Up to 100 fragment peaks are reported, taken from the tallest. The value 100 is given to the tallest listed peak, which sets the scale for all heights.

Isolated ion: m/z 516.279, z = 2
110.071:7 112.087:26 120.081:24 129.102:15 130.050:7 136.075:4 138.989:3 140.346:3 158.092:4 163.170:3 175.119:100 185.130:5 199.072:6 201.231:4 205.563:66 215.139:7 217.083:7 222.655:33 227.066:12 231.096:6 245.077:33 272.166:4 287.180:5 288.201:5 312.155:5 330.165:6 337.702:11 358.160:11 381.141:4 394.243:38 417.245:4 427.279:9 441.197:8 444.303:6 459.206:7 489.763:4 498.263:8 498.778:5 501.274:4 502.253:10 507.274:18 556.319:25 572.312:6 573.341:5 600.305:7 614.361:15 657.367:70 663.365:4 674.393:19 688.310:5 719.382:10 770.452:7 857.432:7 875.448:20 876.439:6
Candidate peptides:
- SELERELR (confidence 98%)
Elemental formula: C42H74N14O16 | Theoretical neutral mass: 1030.5407 Da | Explained intensity: 31% | Backbone bonds with an ion: 6 of 7 | Species: Pyrococcus furiosus
Identified fragments:
- Imm-R-NH3, 112.087
- y1-NH3, 158.092
- y1, 175.119
- b2-H2O, 199.072
- b2, 217.083
- y2, 288.201
- b3-H2O, 312.155
- b3, 330.165
- y3, 417.245
- b4-H2O, 441.197
- b4, 459.206
- precursor-H2O 2+, 507.274
- y4-NH3, 556.319
- y4, 573.341
- b7, 857.432

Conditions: Source species: Pyrococcus furiosus. Sample details: material: His-tag affinity eluate from cell lysate; genotype: His-tagged rpoD (RNA polymerase subunit D); treatment: pulldown bait: His-tagged RNA polymerase; time: 12 hours growth; medium: half-strength SME with yeast extract, peptone, pyruvate; setting: 95 °C, anaerobic. Protease used: trypsin. MS used: Q Exactive HF.